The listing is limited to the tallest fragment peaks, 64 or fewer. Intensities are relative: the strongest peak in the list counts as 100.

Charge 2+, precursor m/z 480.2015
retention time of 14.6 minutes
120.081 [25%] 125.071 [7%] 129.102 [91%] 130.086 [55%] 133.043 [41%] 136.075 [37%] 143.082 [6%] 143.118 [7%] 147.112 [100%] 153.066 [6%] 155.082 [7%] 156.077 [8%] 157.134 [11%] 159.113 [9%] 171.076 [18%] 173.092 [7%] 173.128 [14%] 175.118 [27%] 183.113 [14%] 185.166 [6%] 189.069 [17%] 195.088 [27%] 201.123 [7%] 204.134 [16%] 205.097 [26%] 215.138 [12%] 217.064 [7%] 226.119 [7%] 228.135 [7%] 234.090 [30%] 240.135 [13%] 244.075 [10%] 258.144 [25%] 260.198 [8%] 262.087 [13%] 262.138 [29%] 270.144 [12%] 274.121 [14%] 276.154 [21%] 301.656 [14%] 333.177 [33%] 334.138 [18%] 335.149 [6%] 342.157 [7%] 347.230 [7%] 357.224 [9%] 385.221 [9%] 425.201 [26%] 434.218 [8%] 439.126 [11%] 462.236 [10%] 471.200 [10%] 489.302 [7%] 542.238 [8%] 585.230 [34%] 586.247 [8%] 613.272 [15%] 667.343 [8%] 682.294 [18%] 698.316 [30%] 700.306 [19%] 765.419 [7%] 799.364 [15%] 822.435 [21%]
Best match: C(+57.02)TLC(+57.02)YDK
Confidence in the match: 0.99
Formula: C39H62N10O14S2
Matched intensity: 46%
Measured neutral mass: 958.388 Da
Residues whose order the peaks leave open: none
Labelled peaks: 129.10 y1-H2O, 130.09 y1-NH3, 133.04 a1, 136.08 imm Y, 147.11 y1, 234.09 a2, 244.08 b2-H2O, 262.09 b2, 262.14 y2, 425.20 y3, 439.13 internal C(+57.02)YD, 471.20 precursor-H2O++, 585.23 y4, 698.32 y5, 799.36 y6

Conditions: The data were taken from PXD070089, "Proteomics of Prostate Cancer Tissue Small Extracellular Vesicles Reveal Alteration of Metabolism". The sample was taken from Mus musculus. Recorded for this sample: material: prostate tissue small extracellular vesicles; extract: ultracentrifugation with iodixanol density cushion. The enzyme used for digestion was trypsin. Instrument = Q Exactive HF; fragmentation = HCD.